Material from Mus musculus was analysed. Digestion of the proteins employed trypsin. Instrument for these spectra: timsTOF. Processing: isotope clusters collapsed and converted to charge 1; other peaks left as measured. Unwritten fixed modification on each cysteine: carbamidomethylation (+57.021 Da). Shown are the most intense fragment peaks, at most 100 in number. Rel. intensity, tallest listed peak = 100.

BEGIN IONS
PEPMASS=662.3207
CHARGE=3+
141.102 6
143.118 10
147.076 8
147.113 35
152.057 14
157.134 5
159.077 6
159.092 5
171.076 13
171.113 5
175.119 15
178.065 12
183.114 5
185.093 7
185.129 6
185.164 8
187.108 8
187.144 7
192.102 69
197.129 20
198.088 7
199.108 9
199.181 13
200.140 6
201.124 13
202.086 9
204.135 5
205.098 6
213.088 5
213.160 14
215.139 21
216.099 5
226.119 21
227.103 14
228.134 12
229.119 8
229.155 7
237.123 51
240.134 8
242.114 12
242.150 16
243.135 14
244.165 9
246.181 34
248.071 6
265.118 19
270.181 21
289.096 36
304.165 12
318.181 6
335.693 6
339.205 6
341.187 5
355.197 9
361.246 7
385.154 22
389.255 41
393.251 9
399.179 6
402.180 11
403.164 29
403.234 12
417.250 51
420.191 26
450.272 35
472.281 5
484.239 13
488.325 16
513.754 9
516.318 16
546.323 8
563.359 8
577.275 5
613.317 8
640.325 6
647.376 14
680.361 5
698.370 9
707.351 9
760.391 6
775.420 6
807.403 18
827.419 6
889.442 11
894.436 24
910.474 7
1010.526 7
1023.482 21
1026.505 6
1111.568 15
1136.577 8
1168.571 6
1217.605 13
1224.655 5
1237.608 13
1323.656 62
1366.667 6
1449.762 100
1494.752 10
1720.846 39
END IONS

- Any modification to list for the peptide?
  No, nothing to report.

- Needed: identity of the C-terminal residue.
  K (lysine).

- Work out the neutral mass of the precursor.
  Mass (neutral) 1983.940 Da, computed as (m/z − 1.00728) × 3.

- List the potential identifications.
  YTPEKETLESCTNATLK (99%)

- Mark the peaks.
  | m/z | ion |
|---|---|
| 147.113 | y1 |
| 237.123 | a2 |
| 265.118 | b2 |
| 361.246 | y3 |
| 546.323 | y5 |
| 647.376 | y6 |
| 807.403 | y7 |
| 894.436 | y8 |
| 1023.482 | y9 |
| 1237.608 | y11 |
| 1366.667 | y12 |
| 1494.752 | y13 |
| 1720.846 | y15 |

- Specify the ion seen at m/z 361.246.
  For m/z 361.246, the assignment is y3: the last 3 residues (TLK), charge 1+.

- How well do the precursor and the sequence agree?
  By calculation the m/z is 662.3226, which means an error of -2.8 ppm.

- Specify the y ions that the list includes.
  y1, y3, y5, y6, y7, y8, y9, y11, y12, y13 and y15.

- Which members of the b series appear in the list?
  b2.